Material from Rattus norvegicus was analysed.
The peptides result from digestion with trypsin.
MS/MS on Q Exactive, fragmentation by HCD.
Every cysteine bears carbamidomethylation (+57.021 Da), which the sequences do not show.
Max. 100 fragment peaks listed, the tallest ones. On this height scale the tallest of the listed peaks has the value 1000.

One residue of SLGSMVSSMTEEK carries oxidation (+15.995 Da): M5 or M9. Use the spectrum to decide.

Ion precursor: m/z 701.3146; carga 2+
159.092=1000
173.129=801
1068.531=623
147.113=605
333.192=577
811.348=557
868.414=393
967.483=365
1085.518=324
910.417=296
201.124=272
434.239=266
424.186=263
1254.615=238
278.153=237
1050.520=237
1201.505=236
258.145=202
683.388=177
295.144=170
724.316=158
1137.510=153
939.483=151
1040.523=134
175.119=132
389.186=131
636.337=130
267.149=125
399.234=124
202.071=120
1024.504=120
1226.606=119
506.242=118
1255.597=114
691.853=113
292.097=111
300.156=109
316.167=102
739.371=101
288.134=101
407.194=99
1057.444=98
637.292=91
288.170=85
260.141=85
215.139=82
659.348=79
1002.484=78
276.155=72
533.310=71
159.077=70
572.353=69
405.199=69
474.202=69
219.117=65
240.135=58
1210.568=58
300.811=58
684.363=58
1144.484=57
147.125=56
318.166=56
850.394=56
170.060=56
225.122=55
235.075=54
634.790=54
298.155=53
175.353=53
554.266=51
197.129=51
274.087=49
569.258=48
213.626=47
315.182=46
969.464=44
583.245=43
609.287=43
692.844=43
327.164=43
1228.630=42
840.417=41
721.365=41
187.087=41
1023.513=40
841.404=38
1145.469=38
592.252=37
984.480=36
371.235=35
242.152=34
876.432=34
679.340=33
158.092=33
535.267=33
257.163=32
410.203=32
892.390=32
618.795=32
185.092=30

Agreement with y6 at 724.316, y7 at 811.348 and y8 at 910.417 is found for M5 but not for M9. Localized to M5: SLGSM[Oxidation]VSSMTEEK.

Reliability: 99%
Explained peaks:
y1	147.113
a2	173.129
b2	201.124
b3-H2O	240.135
b3	258.145
int GSM[Oxidation]-H2O	274.087
y2	276.155
int GSM[Oxidation]	292.097
b4-H2O	327.164
y3	405.199
b5-H2O	474.202
y4	506.242
y11-H2O 2+	592.252
y6	724.316
y7	811.348
y8	910.417
y9	1057.444
y11-CH4SO	1137.510
y10	1144.484
y11	1201.505